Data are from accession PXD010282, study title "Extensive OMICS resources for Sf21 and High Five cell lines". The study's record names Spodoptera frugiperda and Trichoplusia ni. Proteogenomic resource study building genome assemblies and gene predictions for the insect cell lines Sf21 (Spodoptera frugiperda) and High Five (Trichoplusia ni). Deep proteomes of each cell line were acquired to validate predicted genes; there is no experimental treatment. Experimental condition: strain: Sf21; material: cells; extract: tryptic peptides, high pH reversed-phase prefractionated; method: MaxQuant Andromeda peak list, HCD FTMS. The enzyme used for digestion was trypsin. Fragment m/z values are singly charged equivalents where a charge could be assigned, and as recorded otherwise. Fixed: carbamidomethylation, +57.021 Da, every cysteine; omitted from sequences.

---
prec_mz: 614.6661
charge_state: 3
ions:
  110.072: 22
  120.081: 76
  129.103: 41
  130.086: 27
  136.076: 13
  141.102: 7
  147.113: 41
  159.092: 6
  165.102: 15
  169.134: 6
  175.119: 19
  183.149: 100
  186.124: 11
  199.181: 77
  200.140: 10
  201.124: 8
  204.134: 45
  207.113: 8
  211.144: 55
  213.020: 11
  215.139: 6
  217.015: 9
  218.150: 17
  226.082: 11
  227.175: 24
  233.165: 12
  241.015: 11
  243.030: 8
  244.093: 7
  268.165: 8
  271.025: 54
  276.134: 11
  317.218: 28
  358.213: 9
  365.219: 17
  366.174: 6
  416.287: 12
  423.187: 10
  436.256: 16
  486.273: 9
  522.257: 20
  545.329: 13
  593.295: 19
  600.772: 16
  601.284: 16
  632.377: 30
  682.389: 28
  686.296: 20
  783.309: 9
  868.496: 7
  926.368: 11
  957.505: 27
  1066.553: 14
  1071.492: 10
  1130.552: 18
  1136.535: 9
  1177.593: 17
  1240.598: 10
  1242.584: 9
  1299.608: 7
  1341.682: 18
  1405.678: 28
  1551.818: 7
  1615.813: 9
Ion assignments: {"147.11": "y1 +K", "204.13": "y2 +G", "317.22": "y3 +L", "416.29": "y4 +V", "545.33": "y5 +E", "682.39": "y6 +H", "868.50": "y8 +SV", "1130.55": "y10 +DM[+15.9949]", "1405.68": "y12 +FQ", "1615.81": "y14 +PL", "227.18": "b2 +IL", "129.10": "y1-H2O", "130.09": "y1-NH3", "186.12": "y2-H2O", "1066.55": "y10-CH4SO", "1240.60": "y11-H2O", "1341.68": "y12-CH4SO", "1551.82": "y14-CH4SO", "199.18": "a2", "358.21": "internal-PLF", "366.17": "internal-VHE", "486.27": "internal-PLFQ", "110.07": "H immonium", "120.08": "F immonium"}
Proposed sequence: ILPLFQDM[+15.9949]SVHEVLGK
Match confidence: 99%
PTMs: oxidation on M8
Formula: C84H136N20O24S
Theoretical neutral mass: 1840.9757 Da
Mass error: +0.4 ppm
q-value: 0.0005
Precursor neutral mass: 1840.976 Da